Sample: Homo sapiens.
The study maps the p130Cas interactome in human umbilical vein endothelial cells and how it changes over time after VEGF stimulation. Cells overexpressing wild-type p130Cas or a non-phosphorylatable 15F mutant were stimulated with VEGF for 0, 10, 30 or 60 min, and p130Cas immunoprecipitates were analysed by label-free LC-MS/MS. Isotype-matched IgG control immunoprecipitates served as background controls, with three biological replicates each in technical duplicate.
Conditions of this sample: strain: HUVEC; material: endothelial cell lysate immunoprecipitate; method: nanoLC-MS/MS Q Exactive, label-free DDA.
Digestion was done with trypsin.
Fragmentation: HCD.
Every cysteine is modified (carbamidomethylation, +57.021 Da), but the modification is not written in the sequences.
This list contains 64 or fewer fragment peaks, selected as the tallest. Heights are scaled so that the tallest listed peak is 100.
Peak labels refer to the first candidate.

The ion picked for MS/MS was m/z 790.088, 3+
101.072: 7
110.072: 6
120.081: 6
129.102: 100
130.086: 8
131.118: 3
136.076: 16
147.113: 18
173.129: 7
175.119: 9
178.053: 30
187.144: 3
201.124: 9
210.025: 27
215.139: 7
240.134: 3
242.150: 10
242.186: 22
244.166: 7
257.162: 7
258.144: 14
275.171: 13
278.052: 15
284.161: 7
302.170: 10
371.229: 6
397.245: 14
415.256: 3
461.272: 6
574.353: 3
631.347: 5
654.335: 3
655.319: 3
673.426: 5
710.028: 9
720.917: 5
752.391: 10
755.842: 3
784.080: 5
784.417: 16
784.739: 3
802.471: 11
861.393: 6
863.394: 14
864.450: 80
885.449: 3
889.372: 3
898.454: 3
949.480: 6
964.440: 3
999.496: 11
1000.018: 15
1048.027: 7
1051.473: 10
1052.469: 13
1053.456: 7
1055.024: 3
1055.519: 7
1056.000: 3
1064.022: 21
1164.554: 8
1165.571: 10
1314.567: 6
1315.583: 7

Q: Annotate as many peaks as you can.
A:
101.07 Imm-Q
129.10 y1-H2O
130.09 y1-NH3
136.08 Imm-Y
147.11 y1
242.19 b2
257.16 y2-H2O
258.14 y2-NH3
275.17 y2
371.23 b3
461.27 y4
574.35 y5
631.35 y11^2
654.34 b11^2
673.43 y6
752.39 y19^3
784.08 precursor-H2O^3
784.42 precursor-NH3^3
802.47 y7
1055.02 y18-H2O^2
1055.52 y18-NH3^2
1064.02 y18^2

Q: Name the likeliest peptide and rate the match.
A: LKETQSKYEEAMKEVLSVQK, probability 0.99